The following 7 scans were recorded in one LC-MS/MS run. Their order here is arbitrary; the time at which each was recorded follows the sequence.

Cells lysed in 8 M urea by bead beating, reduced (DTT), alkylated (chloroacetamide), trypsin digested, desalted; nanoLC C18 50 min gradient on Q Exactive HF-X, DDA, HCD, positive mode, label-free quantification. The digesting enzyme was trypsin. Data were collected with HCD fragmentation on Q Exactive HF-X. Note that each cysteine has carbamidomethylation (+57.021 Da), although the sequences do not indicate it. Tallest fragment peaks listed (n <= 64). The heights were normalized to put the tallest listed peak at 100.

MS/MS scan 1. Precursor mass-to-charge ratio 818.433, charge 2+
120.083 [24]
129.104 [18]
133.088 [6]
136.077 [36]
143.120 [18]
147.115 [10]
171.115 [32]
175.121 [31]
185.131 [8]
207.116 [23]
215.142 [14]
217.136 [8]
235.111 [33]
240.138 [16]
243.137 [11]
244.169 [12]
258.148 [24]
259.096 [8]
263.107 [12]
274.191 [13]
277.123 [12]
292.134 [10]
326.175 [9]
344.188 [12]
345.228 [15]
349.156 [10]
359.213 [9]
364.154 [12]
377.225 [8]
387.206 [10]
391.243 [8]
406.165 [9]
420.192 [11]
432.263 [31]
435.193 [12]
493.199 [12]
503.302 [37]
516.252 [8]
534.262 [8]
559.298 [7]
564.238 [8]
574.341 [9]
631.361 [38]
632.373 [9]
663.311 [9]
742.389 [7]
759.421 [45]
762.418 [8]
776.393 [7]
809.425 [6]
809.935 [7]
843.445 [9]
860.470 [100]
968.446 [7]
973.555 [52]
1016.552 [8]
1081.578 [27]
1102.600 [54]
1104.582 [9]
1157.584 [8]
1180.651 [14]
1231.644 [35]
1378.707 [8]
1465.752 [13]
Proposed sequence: VASFEELTQQASAVR
Probability correct: 99%
Competing matches: none
Identified fragments:
m/z 175.121: y1
m/z 274.191: y2
m/z 345.228: y3
m/z 432.263: y4
m/z 503.302: y5
m/z 631.361: y6
m/z 759.421: y7
m/z 860.470: y8
m/z 973.555: y9
m/z 1102.600: y10
m/z 1231.644: y11
m/z 1378.707: y12
m/z 1465.752: y13
m/z 171.115: b2
m/z 258.148: b3
m/z 534.262: b5
m/z 663.311: b6
m/z 776.393: b7
m/z 742.389: y7-NH3
m/z 843.445: y8-NH3
m/z 240.138: b3-H2O
m/z 387.206: b4-H2O
m/z 516.252: b5-H2O
m/z 143.120: a2
m/z 809.425: prec-H2O 2+
m/z 207.116: int(SF-CO)
m/z 215.142: int(LT)
m/z 235.111: int(SF)
m/z 243.137: int(EL)
m/z 259.096: int(EE)
m/z 277.123: int(FE)
m/z 326.175: int(ELT-H2O)
m/z 344.188: int(ELT)
m/z 364.154: int(SFE)
m/z 406.165: int(FEE)
m/z 435.193: int(ASFE)
m/z 493.199: int(SFEE)
m/z 120.083: immonium F
RT (min): 50.7

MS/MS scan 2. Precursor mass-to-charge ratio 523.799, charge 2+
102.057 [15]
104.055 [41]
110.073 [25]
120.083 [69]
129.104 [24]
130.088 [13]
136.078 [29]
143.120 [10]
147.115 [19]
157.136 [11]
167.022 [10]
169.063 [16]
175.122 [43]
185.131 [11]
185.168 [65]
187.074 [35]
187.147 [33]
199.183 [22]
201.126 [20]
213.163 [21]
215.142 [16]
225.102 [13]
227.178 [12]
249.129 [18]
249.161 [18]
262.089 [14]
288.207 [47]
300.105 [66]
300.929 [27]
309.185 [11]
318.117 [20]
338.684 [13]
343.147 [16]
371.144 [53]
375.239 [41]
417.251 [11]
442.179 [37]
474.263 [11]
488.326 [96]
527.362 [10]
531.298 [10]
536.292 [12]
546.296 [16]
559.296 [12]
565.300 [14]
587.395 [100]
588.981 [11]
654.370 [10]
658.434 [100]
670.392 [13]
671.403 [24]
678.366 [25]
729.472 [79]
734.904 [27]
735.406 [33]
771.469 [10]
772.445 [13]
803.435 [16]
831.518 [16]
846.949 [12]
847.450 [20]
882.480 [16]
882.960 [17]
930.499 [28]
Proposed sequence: EGMAAVISIR
Probability correct: 90%
Competing matches: none
Identified fragments:
m/z 175.122: y1
m/z 288.207: y2
m/z 375.239: y3
m/z 488.326: y4
m/z 587.395: y5
m/z 658.434: y6
m/z 729.472: y7
m/z 187.074: b2
m/z 318.117: b3
m/z 169.063: b2-H2O
m/z 300.105: b3-H2O
m/z 371.144: b4-H2O
m/z 442.179: b5-H2O
m/z 102.057: a1
m/z 185.168: int(VI-CO)
m/z 201.126: int(IS)
m/z 213.163: int(VI)
m/z 104.055: immonium M
RT (min): 48.3

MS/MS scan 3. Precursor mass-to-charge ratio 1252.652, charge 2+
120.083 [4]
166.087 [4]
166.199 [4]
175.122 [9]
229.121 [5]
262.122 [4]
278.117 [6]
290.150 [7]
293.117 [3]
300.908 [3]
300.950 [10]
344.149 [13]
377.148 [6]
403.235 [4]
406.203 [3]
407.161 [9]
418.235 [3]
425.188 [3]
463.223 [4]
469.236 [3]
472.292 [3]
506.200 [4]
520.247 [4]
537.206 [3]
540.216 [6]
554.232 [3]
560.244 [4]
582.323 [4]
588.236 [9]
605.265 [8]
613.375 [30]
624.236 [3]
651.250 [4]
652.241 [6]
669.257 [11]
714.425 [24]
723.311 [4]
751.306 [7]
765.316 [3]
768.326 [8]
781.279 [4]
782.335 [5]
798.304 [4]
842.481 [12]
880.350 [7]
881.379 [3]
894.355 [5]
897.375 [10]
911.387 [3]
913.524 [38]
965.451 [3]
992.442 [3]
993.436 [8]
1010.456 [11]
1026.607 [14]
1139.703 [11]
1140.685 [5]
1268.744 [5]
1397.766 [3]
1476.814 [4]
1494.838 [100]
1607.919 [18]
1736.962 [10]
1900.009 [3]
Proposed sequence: VEDFNYELPEELIAQTPLLDR
Probability correct: 99%
Competing matches: none
Identified fragments:
m/z 175.122: y1
m/z 290.150: y2
m/z 403.235: y3
m/z 613.375: y5
m/z 714.425: y6
m/z 842.481: y7
m/z 913.524: y8
m/z 1026.607: y9
m/z 1139.703: y10
m/z 1268.744: y11
m/z 1397.766: y12
m/z 1494.838: y13
m/z 1607.919: y14
m/z 1736.962: y15
m/z 1900.009: y16
m/z 229.121: b2
m/z 344.149: b3
m/z 605.265: b5
m/z 768.326: b6
m/z 897.375: b7
m/z 1010.456: b8
m/z 1476.814: y13-H2O
m/z 588.236: b5-NH3
m/z 751.306: b6-NH3
m/z 880.350: b7-NH3
m/z 992.442: b8-H2O
m/z 993.436: b8-NH3
m/z 262.122: int(FN)
m/z 278.117: int(NY)
m/z 293.117: int(YE)
m/z 377.148: int(DFN)
m/z 406.203: int(YEL)
m/z 407.161: int(NYE)
m/z 425.188: int(FNY)
m/z 469.236: int(ELPE)
m/z 520.247: int(NYEL)
m/z 540.216: int(DFNY)
m/z 554.232: int(FNYE)
m/z 582.323: int(PEELI)
m/z 120.083: immonium F
RT (min): 66.9

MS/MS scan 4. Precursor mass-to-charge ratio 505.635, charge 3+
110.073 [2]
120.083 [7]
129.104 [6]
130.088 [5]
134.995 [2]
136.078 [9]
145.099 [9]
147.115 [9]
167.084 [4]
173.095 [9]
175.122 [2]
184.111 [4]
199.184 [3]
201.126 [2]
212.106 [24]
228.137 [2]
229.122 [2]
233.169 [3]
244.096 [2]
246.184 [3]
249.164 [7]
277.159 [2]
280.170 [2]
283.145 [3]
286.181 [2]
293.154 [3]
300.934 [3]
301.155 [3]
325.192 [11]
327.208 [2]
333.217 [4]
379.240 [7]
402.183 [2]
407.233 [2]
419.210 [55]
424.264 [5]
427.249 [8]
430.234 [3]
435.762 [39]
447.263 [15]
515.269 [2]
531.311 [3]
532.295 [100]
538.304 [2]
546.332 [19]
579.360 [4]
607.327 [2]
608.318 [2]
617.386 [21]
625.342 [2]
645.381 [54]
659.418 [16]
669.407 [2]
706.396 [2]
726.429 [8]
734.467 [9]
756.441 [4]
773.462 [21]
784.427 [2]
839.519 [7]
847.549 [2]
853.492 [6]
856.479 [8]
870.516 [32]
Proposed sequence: RFDLIPNLVNSVK
Probability correct: 99%
Competing matches: none
Identified fragments:
m/z 147.115: y1
m/z 246.184: y2
m/z 333.217: y3
m/z 447.263: y4
m/z 546.332: y5
m/z 659.418: y6
m/z 773.462: y7
m/z 870.516: y8
m/z 435.762: y8 2+
m/z 419.210: b3
m/z 532.295: b4
m/z 645.381: b5
m/z 856.479: b7
m/z 129.104: y1-H2O
m/z 130.088: y1-NH3
m/z 430.234: y4-NH3
m/z 756.441: y7-NH3
m/z 853.492: y8-NH3
m/z 427.249: y8-NH3 2+
m/z 402.183: b3-NH3
m/z 515.269: b4-NH3
m/z 617.386: a5
m/z 184.111: int(PN-CO)
m/z 201.126: int(DL-CO)
m/z 212.106: int(PN)
m/z 228.137: int(NL)
m/z 229.122: int(DL)
m/z 283.145: int(VNS-H2O)
m/z 301.155: int(VNS)
m/z 325.192: int(IPN)
m/z 327.208: int(NLV)
m/z 424.264: int(PNLV)
m/z 538.304: int(PNLVN)
m/z 625.342: int(PNLVNS)
m/z 120.083: immonium F
RT (min): 56.9

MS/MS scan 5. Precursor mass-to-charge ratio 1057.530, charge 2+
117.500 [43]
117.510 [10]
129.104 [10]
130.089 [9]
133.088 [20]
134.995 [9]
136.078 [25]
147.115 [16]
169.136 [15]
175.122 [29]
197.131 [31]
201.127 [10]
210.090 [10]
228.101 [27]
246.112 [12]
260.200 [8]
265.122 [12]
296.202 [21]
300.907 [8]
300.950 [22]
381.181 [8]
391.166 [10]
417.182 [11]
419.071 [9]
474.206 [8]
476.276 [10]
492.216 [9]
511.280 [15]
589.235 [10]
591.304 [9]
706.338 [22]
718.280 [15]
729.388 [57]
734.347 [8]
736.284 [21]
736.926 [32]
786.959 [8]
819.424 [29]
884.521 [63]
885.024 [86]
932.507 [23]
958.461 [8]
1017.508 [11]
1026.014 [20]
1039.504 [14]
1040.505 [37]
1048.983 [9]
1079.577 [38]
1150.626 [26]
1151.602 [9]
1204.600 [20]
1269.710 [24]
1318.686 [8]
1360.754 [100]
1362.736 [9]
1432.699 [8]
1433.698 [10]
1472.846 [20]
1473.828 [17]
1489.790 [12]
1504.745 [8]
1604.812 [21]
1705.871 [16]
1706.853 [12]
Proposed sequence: GSTYTDEPLAFLLDDSEIK
Probability correct: 99%
Competing matches: none
Identified fragments:
m/z 147.115: y1
m/z 260.200: y2
m/z 476.276: y4
m/z 591.304: y5
m/z 706.338: y6
m/z 819.424: y7
m/z 932.507: y8
m/z 1079.577: y9
m/z 1150.626: y10
m/z 1360.754: y12
m/z 1489.790: y13
m/z 1604.812: y14
m/z 1705.871: y15
m/z 246.112: b3
m/z 129.104: y1-H2O
m/z 130.089: y1-NH3
m/z 228.101: b3-H2O
m/z 391.166: b4-H2O
m/z 492.216: b5-H2O
m/z 736.284: b7-H2O
m/z 136.078: immonium Y
RT (min): 65.2

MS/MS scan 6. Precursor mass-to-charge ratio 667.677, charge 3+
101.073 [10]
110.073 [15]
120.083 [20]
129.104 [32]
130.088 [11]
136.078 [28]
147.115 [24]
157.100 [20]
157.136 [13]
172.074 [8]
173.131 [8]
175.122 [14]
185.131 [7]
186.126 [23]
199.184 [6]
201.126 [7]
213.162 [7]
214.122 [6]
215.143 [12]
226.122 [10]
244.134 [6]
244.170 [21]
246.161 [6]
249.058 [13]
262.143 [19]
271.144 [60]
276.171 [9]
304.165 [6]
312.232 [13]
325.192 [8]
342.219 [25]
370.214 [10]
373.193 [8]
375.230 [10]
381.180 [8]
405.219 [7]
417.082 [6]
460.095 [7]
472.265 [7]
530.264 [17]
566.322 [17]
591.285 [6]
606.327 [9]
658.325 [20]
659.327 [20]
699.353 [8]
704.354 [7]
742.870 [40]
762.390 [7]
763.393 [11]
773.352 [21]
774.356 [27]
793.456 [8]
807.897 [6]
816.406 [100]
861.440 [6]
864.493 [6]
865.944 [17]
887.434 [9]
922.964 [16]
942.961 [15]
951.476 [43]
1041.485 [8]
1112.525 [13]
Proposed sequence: VGNVFSADRFYNQQLDK
Probability correct: 99%
Competing matches: none
Identified fragments:
m/z 147.115: y1
m/z 262.143: y2
m/z 375.230: y3
m/z 606.327: y9 2+
m/z 699.353: y11 2+
m/z 742.870: y12 2+
m/z 816.406: y13 2+
m/z 865.944: y14 2+
m/z 922.964: y15 2+
m/z 951.476: y16 2+
m/z 157.100: b2
m/z 271.144: b3
m/z 370.214: b4
m/z 130.088: y1-NH3
m/z 244.134: y2-H2O
m/z 807.897: y13-NH3 2+
m/z 942.961: y16-NH3 2+
m/z 658.325: b7-NH3
m/z 773.352: b8-NH3
m/z 861.440: b15-H2O 2+
m/z 129.104: a2
m/z 342.219: a4
m/z 172.074: int(GN)
m/z 186.126: int(NV-CO)
m/z 214.122: int(NV)
m/z 405.219: int(VFSA)
m/z 101.073: immonium Q
m/z 120.083: immonium F
m/z 136.078: immonium Y
RT (min): 46.6

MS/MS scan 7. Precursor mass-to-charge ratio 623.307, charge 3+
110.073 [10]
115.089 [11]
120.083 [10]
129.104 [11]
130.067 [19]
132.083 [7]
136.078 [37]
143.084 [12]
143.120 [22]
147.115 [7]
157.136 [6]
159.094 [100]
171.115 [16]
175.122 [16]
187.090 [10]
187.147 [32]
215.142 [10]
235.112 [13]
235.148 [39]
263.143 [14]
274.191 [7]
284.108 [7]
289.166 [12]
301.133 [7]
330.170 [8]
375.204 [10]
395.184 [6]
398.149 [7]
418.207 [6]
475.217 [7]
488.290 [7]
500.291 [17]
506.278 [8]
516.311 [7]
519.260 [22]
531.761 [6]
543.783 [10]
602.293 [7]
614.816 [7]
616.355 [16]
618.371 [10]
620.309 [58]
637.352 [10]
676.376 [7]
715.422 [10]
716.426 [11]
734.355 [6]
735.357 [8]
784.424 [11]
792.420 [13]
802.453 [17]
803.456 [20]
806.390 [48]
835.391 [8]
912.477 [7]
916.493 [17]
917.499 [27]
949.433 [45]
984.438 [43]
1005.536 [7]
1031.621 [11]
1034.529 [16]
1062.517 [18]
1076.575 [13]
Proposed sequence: YTRPEMGNIWTTENR
Probability correct: 99%
Competing matches: none
Identified fragments:
m/z 175.122: y1
m/z 289.166: y2
m/z 418.207: y3
m/z 519.260: y4
m/z 620.309: y5
m/z 806.390: y6
m/z 835.391: b7
m/z 949.433: b8
m/z 475.217: b8 2+
m/z 1062.517: b9
m/z 531.761: b9 2+
m/z 602.293: y5-H2O
m/z 395.184: y6-NH3 2+
m/z 1034.529: a9
m/z 136.078: immonium Y
m/z 159.094: immonium W
RT (min): 43.1